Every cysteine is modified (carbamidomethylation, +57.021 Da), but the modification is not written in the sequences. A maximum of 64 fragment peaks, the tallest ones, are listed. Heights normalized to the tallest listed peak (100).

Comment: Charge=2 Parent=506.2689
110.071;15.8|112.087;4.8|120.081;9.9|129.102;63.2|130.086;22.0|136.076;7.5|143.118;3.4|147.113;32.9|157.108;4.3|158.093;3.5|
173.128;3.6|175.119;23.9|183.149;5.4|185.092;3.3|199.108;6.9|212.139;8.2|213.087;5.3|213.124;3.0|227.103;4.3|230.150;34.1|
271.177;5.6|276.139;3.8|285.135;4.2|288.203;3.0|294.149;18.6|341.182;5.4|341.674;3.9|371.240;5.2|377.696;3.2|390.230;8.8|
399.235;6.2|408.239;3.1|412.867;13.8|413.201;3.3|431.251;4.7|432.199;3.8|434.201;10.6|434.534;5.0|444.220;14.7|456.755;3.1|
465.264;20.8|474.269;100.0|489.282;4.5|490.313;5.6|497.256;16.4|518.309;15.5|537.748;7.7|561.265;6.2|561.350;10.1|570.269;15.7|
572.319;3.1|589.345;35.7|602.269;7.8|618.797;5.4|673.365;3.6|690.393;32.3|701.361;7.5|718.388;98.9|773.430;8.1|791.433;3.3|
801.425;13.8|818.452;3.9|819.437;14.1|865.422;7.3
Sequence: RITFAEM[Oxidation]K
Certainty: 99%
Lower-ranked matches: none
Mods: oxidation on M7; Chemical formula: C44H74N12O13S; Error: +1.3 ppm; Intensity explained: 63%; Bond coverage: 5 of 7; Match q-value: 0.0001; From protein: AMP-binding protein (GQ588_09185, A0A857DHM1); Location: 64-71; Observed mass: 1010.523 Da
Fragment assignments: [(112.087, "immonium R-NH3"), (120.081, "immonium F"), (129.102, "y1-H2O"), (130.086, "y1-NH3"), (147.113, "y1"), (230.150, "y2-CH4SO"), (276.139, "y2-H2O"), (294.149, "y2"), (371.240, "b3"), (474.269, "parent-CH4SO^2"), (490.313, "a4"), (518.309, "b4"), (561.350, "a5"), (572.319, "b5-NH3"), (589.345, "b5"), (690.393, "a6"), (701.361, "b6-NH3"), (718.388, "b6"), (791.433, "y7-CH4SO"), (801.425, "b7-CH4SO"), (865.422, "b7")]

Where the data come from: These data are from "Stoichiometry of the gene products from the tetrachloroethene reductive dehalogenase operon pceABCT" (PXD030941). Organism of origin: Dehalobacter restrictus. Digestion protease: trypsin. Fragmentation by HCD; spectra measured on Orbitrap Exploris 480.